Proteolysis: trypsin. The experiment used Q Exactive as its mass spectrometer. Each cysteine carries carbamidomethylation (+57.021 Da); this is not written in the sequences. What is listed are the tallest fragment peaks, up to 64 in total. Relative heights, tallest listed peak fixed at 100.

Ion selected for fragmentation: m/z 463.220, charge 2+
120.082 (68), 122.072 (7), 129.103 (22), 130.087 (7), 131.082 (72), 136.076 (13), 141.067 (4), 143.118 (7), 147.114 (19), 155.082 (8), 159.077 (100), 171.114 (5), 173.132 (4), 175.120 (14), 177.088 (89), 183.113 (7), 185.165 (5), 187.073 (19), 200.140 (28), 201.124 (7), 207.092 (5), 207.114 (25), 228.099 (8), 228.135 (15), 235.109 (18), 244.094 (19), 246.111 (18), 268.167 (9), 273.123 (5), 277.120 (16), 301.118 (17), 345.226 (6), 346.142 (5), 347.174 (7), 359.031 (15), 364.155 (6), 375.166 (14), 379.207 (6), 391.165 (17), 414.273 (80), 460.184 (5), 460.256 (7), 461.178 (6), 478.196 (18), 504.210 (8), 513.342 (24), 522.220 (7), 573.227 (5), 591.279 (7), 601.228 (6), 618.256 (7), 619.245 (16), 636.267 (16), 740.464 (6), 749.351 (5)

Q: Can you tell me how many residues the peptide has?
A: A total of 9 residues.

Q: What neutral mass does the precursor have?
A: With 1.00728 as the proton mass, (m/z − 1.00728) × 2 = 924.425 Da.

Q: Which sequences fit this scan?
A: SASFENISA (confident, 99%)

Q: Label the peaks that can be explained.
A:
177.088: y2
159.077: b2
246.111: b3
522.220: b5
636.267: b6
749.351: b7
141.067: b2-H2O
228.099: b3-H2O
375.166: b4-H2O
504.210: b5-H2O
618.256: b6-H2O
619.245: b6-NH3
131.082: a2
183.113: int IS-H2O
200.140: int NI-CO
201.124: int IS
207.114: int SF-CO
228.135: int NI
235.109: int SF
244.094: int EN
277.120: int FE
346.142: int SFE-H2O
364.155: int SFE
391.165: int FEN
478.196: int SFEN
120.082: Imm-F

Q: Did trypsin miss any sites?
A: Missed sites: 0.

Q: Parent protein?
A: (thale cress) hypothetical protein (AN1_LOCUS9423, A0A5S9X2M9), residues 385 to 393; it is shared, with other genes numbering 3.